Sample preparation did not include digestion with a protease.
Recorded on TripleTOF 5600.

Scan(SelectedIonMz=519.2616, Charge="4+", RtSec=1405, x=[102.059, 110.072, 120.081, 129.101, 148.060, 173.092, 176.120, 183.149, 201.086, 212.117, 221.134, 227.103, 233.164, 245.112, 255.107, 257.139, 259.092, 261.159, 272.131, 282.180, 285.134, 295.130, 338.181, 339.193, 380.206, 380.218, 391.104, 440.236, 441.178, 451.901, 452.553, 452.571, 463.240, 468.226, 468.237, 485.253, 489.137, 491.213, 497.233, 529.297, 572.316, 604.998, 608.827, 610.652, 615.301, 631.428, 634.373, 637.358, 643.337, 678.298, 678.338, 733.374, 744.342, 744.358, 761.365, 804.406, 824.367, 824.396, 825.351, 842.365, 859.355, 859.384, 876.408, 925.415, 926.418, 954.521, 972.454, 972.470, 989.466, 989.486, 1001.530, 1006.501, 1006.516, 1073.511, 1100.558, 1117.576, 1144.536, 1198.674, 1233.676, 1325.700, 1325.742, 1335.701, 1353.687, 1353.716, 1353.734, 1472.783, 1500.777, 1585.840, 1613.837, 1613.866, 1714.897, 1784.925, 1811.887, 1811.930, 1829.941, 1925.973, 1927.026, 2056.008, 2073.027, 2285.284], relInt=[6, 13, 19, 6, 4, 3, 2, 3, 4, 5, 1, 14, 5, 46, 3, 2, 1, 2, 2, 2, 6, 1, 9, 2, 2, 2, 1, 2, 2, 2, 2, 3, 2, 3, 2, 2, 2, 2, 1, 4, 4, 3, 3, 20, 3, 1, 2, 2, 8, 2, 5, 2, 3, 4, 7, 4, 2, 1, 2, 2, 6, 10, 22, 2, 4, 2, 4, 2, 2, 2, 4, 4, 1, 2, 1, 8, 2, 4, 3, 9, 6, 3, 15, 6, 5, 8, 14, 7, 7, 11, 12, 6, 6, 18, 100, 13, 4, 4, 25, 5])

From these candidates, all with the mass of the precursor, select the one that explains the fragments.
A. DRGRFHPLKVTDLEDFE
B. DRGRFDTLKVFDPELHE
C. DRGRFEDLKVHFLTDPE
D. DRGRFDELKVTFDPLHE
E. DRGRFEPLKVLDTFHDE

Pick C, DRGRFEDLKVHFLTDPE. Compare the matched b and y ions: 6 for A, 5 for B, 19 for C, 9 for D and 9 for E.

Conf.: 99%
Annotated peaks:
m/z 1829.941: b15
m/z 245.112: y2
m/z 876.408: b7
m/z 610.652: b15(3+)
m/z 120.081: F immonium
m/z 1811.930: b15-18
m/z 227.103: y2-18
m/z 1500.777: b12
m/z 110.072: H immonium
m/z 1714.897: b14
m/z 1613.866: b13
m/z 1325.700: a11
m/z 1117.576: b9
m/z 1472.783: a12
m/z 761.365: b6
m/z 859.355: b7-17
m/z 1784.925: y15-18
m/z 1353.716: b11
m/z 285.134: internal HF
m/z 233.164: internal FL-28
m/z 1927.026: b16
m/z 1198.674: y10
m/z 972.454: b8-17
m/z 148.060: y1
m/z 572.316: b14(3+)
m/z 608.827: b10(2+)
m/z 468.226: b4-17
m/z 615.301: b5-17
m/z 255.107: b2-17
m/z 1335.701: b11-18
m/z 744.342: b6-17
m/z 451.901: b11(3+)
m/z 257.139: internal HF-28
m/z 261.159: internal FL
m/z 485.253: b4
m/z 989.486: b8
m/z 733.374: a6
m/z 272.131: b2
m/z 1100.558: b9-17